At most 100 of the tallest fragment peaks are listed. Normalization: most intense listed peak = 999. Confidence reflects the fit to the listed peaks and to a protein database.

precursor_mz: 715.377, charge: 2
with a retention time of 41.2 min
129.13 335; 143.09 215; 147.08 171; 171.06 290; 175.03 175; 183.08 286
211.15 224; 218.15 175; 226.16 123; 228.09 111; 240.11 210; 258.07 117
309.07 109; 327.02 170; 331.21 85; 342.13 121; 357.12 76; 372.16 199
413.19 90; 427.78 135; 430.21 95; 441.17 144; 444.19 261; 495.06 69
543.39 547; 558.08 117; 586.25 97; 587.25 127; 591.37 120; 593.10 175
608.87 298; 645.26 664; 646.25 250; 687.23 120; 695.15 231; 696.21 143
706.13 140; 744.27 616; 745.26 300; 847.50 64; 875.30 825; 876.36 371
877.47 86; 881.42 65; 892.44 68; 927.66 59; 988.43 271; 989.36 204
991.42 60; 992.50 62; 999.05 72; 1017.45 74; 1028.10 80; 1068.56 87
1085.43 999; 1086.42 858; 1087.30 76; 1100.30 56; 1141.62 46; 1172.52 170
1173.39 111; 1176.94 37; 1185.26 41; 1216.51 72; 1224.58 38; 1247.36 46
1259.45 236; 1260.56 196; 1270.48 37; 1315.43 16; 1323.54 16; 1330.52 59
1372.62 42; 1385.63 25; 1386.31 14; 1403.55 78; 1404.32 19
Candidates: {"VASSPIMVSNPATR": "99%"}
PTMs: none
Chemical formula: C60H104N18O20S
Theoretical neutral mass: 1428.7395 Da
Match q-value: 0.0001
Order not shown by the fragments: P11-T13
Ions assigned: y1 +R 175.03; y4 +PAT 444.19; y5 +N 558.08; y6 +S 645.26; y7 +V 744.27; y8 +M 875.30; y9 +I 988.43; y10 +P 1085.43; y10^2 543.39; y11 +S 1172.52; y11^2 587.25; y12 +S 1259.45; y13 +A 1330.52; b2 +VA 171.06; b3 +S 258.07; y10-NH3 1068.56; b3-H2O 240.11; b4-H2O 327.02; a2 143.09; precursor-H2O^2 706.13; y6 isotope 646.25; y7 isotope 745.26; y8 isotope 876.36; y9 isotope 989.36; y10 isotope 1086.42; y11 isotope 1173.39; y12 isotope 1260.56

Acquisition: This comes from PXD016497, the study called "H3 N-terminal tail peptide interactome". The sample was prepared from Xenopus laevis. Recorded for this sample: material: egg extract; extract: biotinylated H3.3 N-terminal tail peptide pull-down, streptavidin beads. Digestion: trypsin. Instrument: Orbitrap Fusion, HCD. Fragment masses are of low resolution, good to about 0.5 m/z.